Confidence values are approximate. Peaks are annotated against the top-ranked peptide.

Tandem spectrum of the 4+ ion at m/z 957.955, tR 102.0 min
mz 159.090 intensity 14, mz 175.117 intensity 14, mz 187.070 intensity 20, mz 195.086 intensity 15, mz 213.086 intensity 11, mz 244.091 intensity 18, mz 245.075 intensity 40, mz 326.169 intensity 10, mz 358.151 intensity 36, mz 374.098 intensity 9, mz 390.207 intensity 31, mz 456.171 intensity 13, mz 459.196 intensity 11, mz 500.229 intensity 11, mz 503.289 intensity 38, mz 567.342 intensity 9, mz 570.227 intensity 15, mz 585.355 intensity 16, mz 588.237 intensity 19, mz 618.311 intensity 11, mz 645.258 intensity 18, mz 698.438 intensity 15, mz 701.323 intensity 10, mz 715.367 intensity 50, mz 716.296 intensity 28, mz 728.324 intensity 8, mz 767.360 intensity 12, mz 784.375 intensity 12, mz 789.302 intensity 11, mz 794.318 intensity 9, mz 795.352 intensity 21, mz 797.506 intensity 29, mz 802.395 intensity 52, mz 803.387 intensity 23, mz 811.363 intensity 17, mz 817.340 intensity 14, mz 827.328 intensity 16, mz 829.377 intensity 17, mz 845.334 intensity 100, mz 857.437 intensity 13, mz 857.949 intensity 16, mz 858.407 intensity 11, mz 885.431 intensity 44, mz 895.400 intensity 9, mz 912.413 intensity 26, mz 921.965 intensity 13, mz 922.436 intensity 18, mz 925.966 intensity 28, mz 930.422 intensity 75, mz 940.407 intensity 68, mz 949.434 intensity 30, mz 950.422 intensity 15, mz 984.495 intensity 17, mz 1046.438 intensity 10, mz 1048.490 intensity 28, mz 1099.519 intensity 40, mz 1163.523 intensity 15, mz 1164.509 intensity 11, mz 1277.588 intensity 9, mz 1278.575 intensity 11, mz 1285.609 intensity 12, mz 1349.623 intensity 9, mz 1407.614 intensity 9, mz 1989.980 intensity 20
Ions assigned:
m/z 175.117: y1+ +R
m/z 390.207: y3+ +TN
m/z 503.289: y4+ +I
m/z 618.311: y5+ +D
m/z 715.367: y6+ +P
m/z 802.395: y7+ +S
m/z 949.434: y8+ +M(+15.99)
m/z 1048.490: y9+ +V
m/z 1163.523: y10+ +D
m/z 1349.623: y11+ +W
m/z 585.355: b5+
m/z 698.438: b6+ +I
m/z 797.506: b7+ +V
m/z 857.437: b16++
m/z 921.965: b17++ +E
m/z 1989.980: b18+ +F
m/z 784.375: y7-H2O+
m/z 885.431: y8-CH4SO+
m/z 984.495: y9-CH4SO+
m/z 1099.519: y10-CH4SO+
m/z 1285.609: y11-CH4SO+
m/z 567.342: b5-H2O+
m/z 244.091: int DAG
m/z 326.169: int PDI
m/z 456.171: int PDAGD
m/z 159.090: W immonium
What it could be: {"KIETIIVKPDAGDFADEFVEDM(+15.99)WDVM(+15.99)SPDITNR": 0.90}
Formula: C168H258N40O58S2
Theoretical neutral mass: 3827.7910 Da
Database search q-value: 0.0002
Protein: Uncharacterized protein (g.23425, A0A1B6G8Q9)
Stretches of unproven order: K1-I5, K8-D16, V19-M22, T31-N32

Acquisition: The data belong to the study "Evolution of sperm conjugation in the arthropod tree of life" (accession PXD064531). The sample: organism: Cuerna striata; material: spermatostyles (pooled from several males); extract: SDS-PAGE gel slice, in-gel tryptic digest; fraction: gel slice 2. Cleavage enzyme: trypsin. Run on Orbitrap Fusion Lumos.